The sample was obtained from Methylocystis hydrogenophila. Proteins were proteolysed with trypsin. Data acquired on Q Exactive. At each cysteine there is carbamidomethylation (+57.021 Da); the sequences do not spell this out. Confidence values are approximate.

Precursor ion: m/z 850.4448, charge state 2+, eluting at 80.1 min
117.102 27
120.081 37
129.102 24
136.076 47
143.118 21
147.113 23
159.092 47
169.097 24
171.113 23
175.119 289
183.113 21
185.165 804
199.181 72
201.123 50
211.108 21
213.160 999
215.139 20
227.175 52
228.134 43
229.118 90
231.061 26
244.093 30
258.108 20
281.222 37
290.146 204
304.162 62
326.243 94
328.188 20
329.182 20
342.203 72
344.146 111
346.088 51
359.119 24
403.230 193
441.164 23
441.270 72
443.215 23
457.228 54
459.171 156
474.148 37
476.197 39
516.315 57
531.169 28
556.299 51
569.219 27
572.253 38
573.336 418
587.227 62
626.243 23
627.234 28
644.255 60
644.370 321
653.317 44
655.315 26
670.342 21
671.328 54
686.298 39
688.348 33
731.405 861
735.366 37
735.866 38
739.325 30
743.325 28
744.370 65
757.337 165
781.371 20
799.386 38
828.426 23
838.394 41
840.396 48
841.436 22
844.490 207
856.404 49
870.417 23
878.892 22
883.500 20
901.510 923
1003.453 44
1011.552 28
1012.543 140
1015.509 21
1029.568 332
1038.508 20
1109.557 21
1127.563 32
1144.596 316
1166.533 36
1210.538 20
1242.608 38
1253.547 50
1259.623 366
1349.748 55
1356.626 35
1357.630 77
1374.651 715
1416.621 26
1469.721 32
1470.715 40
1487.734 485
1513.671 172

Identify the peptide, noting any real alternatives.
{"VLLDDDQGLSAGLIDR": "99%"}

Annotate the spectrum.
143.118 is int(GL-CO), 171.113 is int(GL), 175.119 is y1, 183.113 is int(LS-H2O), 185.165 is a2, 199.181 is int(LL-CO), 201.123 is int(LS), 213.160 is b2, 227.175 is int(LL), 229.118 is int(LD), 231.061 is int(DD), 244.093 is int(DQ), 290.146 is y2, 326.243 is b3, 329.182 is int(GLSA), 342.203 is int(LLD), 344.146 is int(LDD), 346.088 is int(DDD), 359.119 is int(DDQ), 403.230 is y3, 441.270 is b4, 457.228 is int(LLDD), 459.171 is int(LDDD), 474.148 is int(DDDQ), 516.315 is y4, 556.299 is b5, 573.336 is y5, 644.370 is y6, 653.317 is b6-H2O, 671.328 is b6, 731.405 is y7, 735.366 is y14-H2O^2, 735.866 is y14-H2O^2 13C, 744.370 is y14^2, 781.371 is b7-H2O, 799.386 is b7, 838.394 is b8-H2O, 841.436 is precursor-H2O^2, 844.490 is y8, 856.404 is b8, 883.500 is y9-H2O, 901.510 is y9, 1011.552 is y10-H2O, 1012.543 is y10-NH3, 1029.568 is y10, 1038.508 is b10-H2O, 1109.557 is b11-H2O, 1127.563 is b11, 1144.596 is y11, 1242.608 is y12-NH3, 1259.623 is y12, 1357.630 is y13-NH3, 1374.651 is y13, 1469.721 is y14-H2O, 1470.715 is y14-NH3, 1487.734 is y14

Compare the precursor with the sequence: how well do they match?
The theoretical value, m/z 850.4467, yields a relative error of -2.2 ppm.

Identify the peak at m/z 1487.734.
The ion at m/z 1487.734 is y14, corresponding to the last 14 residues (LDDDQGLSAGLIDR), charge 1+.

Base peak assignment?
The ion observed at m/z 213.160 is b2. It represents the first 2 residues (VL), charge 1+.

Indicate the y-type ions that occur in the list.
y1, y2, y3, y4, y5, y6, y7, y8, y9, y10, y11, y12, y13 and y14.